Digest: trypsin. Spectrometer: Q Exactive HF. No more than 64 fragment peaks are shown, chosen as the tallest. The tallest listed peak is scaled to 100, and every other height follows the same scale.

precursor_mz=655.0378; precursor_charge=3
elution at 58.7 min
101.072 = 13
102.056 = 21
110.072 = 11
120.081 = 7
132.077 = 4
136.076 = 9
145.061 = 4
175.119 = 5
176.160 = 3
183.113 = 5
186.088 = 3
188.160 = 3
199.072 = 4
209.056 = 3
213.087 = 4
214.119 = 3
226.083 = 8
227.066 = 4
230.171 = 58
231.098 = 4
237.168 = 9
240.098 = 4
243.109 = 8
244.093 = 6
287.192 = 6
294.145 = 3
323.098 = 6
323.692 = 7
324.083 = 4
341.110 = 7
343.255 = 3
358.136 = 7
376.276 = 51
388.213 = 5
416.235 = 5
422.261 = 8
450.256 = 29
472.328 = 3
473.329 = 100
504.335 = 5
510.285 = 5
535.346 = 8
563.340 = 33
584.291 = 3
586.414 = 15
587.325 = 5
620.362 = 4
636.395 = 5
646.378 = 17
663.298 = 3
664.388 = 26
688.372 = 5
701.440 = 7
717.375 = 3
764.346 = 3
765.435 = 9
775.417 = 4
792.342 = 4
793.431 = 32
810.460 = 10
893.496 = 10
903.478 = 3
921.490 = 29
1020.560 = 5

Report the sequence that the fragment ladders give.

The precursor's neutral mass is 1962.092 Da, given m/z 655.0378 and charge 3+.

y ions read from the C-terminal end; the starting point is water plus a proton (19.018):
y1 376.276: +357.258 = K(+229.16)
y2 473.329: +97.053 = P
y3 586.414: +113.085 = L/I
y4 701.440: +115.026 = D
Spacing between the final y ion and MH+: 1261.66 = an unresolved gap

b ions: N-terminus first, starting mass one proton (1.007):
b1 287.192: +286.185 = G with the terminal +229.16
b2 450.256: +163.064 = Y
b3 563.340: +113.084 = L/I
b4 664.388: +101.048 = T
b5 793.431: +129.043 = E
b6 921.490: +128.059 = Q
b7 1020.560: +99.070 = V

Given the precursor mass, the b ion at 1020.560 and the y ion at 701.440 break bonds that are 242.11 apart: tentatively N + Q, order unknown

Result: (tmt)-GYLTEQV[242.11]DLPK(tmt), incomplete where a mass is shown. Each L may be isoleucine.

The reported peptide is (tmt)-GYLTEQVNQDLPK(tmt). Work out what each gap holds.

242.11 = NQ (calculated 242.102)
Whole peptide: calculated 1962.083 Da, measured 1962.092.

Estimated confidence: 0.99
Annotated peaks: 101.072 (imm(Q)); 102.056 (imm(E)); 136.076 (imm(Y)); 213.087 (int. TE-H2O); 214.119 (int. VN); 230.171 (cleaved tag); 231.098 (int. TE); 237.168 (y2++); 243.109 (int. NQ); 244.093 (int. QD); 287.192 (b1+); 358.136 (int. NQD); 376.276 (y1+); 422.261 (a2+); 450.256 (b2+); 473.329 (y2+); 535.346 (a3+); 563.340 (b3+); 586.414 (y3+); 636.395 (a4+); 646.378 (b4-H2O+); 664.388 (b4+); 701.440 (y4+); 765.435 (a5+); 775.417 (b5-H2O+); 793.431 (b5+); 893.496 (a6+); 903.478 (b6-H2O+); 921.490 (b6+); 1020.560 (b7+)